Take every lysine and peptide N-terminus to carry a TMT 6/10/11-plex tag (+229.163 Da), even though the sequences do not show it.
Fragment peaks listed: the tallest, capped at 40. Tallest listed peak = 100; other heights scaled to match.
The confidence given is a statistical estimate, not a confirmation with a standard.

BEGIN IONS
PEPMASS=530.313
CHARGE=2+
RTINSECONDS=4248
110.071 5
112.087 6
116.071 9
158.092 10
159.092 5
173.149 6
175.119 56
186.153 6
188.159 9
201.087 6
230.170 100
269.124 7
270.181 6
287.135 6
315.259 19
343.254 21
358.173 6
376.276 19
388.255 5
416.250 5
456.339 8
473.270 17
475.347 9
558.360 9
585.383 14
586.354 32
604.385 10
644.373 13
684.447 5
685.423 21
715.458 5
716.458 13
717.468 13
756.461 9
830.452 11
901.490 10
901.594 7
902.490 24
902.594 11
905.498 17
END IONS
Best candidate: WGLVAER
Match probability: 0.99
Mods: only the fixed ones
Matched intensity: 54%
Bond coverage: 6 of 6
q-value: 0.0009
Source protein: Piezo-type mechanosensitive ion channel component 1 (PIEZO1, Q92508)
Residues: 781-787
Residues whose order the peaks leave open: none
What each peak is:
- 112.087: imm(R-17)
- 158.092: y1-17
- 159.092: imm(W)
- 175.119: y1
- 230.170: tag ion
- 270.181: internal-GLV
- 287.135: y2-17
- 358.173: y3-17
- 388.255: a1
- 416.250: b1
- 473.270: b2
- 558.360: a3
- 586.354: b3
- 644.373: y6
- 685.423: b4
- 756.461: b5

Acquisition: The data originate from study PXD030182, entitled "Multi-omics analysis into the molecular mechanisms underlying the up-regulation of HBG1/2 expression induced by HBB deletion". Taxon: Homo sapiens. Digestion enzyme: trypsin. How were the spectra acquired? On LTQ Orbitrap, using HCD.